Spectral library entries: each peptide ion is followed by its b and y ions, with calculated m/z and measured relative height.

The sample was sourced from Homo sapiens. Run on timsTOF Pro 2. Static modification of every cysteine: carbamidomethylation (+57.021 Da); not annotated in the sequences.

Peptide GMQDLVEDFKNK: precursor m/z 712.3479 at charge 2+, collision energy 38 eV
317.128 | 47 <b3>
389.251 | 60 <y3>
432.155 | 71 <b4>
536.319 | 71 <y4>
545.239 | 13 <b5>
644.307 | 45 <b6>
651.346 | 54 <y5>
773.350 | 56 <b7>
780.389 | 88 <y6>
879.457 | 100 <y7>
888.377 | 35 <b8>
992.541 | 47 <y8>
1035.445 | 44 <b9>
1107.568 | 47 <y9>
1235.627 | 33 <y10>
1277.583 | 68 <b11>

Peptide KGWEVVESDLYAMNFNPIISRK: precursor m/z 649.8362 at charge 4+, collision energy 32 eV
390.246 | 39 <y3>
501.246 | 46 <b4>
503.330 | 68 <y4>
600.314 | 39 <b5>
610.334 | 100 <y10(2+)>
645.853 | 52 <y11(2+)>
653.819 | 53 <b11(2+)>
699.382 | 64 <b6>
713.467 | 64 <y6>
727.385 | 62 <y12(2+)>
783.927 | 60 <y13(2+)>
827.510 | 89 <y7>
828.425 | 58 <b7>
841.440 | 60 <y14(2+)>
915.457 | 26 <b8>
974.578 | 22 <y8>
1030.484 | 25 <b9>
1143.568 | 9 <b10>

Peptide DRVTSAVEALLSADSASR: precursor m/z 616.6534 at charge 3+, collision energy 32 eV
315.664 | 38 <b6(2+)>
365.198 | 100 <b7(2+)>
403.704 | 67 <y8(2+)>
420.220 | 26 <y4>
429.719 | 58 <b8(2+)>
465.238 | 53 <b9(2+)>
472.251 | 41 <b4>
521.780 | 31 <b10(2+)>
535.247 | 84 <y5>
606.284 | 21 <y6>
630.321 | 50 <b6>
693.316 | 70 <y7>
729.389 | 31 <b7>
806.400 | 66 <y8>
858.432 | 27 <b8>
919.484 | 28 <y9>
929.469 | 49 <b9>
990.521 | 14 <y10>
1042.553 | 27 <b10>
1119.564 | 21 <y11>

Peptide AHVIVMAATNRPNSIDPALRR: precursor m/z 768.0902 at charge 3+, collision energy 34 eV
306.701 | 24 <y5(2+)>
308.172 | 68 <b3>
421.256 | 84 <b4>
520.324 | 83 <b5>
612.394 | 34 <y5>
651.365 | 43 <b6>
722.402 | 69 <b7>
790.934 | 85 <y14(2+)>
826.453 | 100 <y15(2+)>
891.973 | 51 <y16(2+)>
941.507 | 50 <y17(2+)>
998.049 | 53 <y18(2+)>
1047.584 | 57 <y19(2+)>
1064.576 | 91 <b20(2+)>
1690.869 | 48 <b16>

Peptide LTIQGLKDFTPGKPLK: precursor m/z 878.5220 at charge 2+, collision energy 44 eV
357.250 | 61 <y3>
513.303 | 38 <b5>
639.419 | 80 <y6>
740.466 | 26 <y7>
869.509 | 30 <b8>
887.535 | 78 <y8>
1002.562 | 100 <y9>
1117.625 | 18 <b10>
1243.741 | 41 <y11>
1271.699 | 18 <b12>
1300.762 | 58 <y12>
1399.794 | 4 <b13>

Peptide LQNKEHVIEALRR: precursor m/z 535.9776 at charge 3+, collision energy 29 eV
242.150 | 57 <b2>
375.698 | 69 <b6(2+)>
379.238 | 52 <y6(2+)>
497.301 | 71 <y8(2+)>
515.341 | 37 <y4>
561.823 | 65 <y9(2+)>
682.891 | 100 <y11(2+)>
746.921 | 36 <y12(2+)>
757.468 | 52 <y6>

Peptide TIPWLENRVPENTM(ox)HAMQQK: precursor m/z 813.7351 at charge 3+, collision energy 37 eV
534.270 | 52 <y4>
605.308 | 48 <y5>
665.798 | 53 <y11(2+)>
742.366 | 90 <y6>
971.467 | 41 <y16(2+)>
990.450 | 34 <y8>
1064.507 | 100 <y17(2+)>
1113.033 | 33 <y18(2+)>
1147.046 | 10 <b19(2+)>
1169.575 | 62 <y19(2+)>